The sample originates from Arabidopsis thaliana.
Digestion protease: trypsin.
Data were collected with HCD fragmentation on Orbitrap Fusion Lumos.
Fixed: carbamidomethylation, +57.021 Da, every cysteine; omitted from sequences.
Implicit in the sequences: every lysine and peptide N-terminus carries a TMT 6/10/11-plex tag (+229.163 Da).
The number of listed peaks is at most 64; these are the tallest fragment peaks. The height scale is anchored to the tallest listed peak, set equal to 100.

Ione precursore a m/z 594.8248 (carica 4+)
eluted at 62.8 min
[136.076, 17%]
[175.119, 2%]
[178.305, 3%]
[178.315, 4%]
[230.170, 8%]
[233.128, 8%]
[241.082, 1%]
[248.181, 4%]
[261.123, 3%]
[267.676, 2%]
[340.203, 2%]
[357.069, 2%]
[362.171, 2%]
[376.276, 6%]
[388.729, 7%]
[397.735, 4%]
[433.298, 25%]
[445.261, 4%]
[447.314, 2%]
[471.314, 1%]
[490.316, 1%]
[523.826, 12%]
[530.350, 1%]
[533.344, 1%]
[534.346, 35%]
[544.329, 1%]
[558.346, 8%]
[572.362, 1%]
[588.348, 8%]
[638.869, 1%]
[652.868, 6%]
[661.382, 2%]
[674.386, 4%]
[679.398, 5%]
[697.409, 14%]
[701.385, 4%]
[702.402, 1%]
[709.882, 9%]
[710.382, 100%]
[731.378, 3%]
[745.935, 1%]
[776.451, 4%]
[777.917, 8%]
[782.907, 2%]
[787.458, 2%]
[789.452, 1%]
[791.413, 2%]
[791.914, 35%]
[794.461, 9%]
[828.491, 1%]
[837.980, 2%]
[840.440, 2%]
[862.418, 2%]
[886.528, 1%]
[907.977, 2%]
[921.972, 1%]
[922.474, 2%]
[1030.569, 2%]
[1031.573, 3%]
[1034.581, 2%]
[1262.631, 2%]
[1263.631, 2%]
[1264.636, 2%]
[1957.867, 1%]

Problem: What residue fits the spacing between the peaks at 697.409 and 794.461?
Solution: The gap comes to 97.052. The residue that fits is proline (P), residue mass 97.053.

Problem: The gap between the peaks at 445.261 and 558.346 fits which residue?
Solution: Spacing 113.085 -> leucine or isoleucine (L/I), residue mass 113.084.

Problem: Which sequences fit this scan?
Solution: TGGLMKEEDYPYTGK
Confidence: firm, 99%
Alternative assignments: n/a

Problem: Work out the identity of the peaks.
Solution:
136.076 imm Y
230.170 tag ion
233.128 int YP-CO
261.123 int YP
267.676 y3++
340.203 y4-H2O++
362.171 int PYT
376.276 y1
388.729 y5-H2O++
397.735 y5++
433.298 y2
445.261 b3
523.826 b6++
530.350 a4
534.346 y3
558.346 b4
588.348 b7++
652.868 b8++
679.398 y4-H2O
697.409 y4
710.382 b9++
731.378 int KEED
776.451 y5-H2O
782.907 b10-H2O++
791.914 b10++
794.461 y5
840.440 b11++
921.972 b12++
922.474 b12++ isotope

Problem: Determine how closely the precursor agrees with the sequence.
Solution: Error in ppm: +2.1 (calculated m/z 594.8236).

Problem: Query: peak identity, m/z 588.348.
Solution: The signal at m/z 588.348 corresponds to b7++, namely the first 7 residues (TGGLMKE), charge 2+.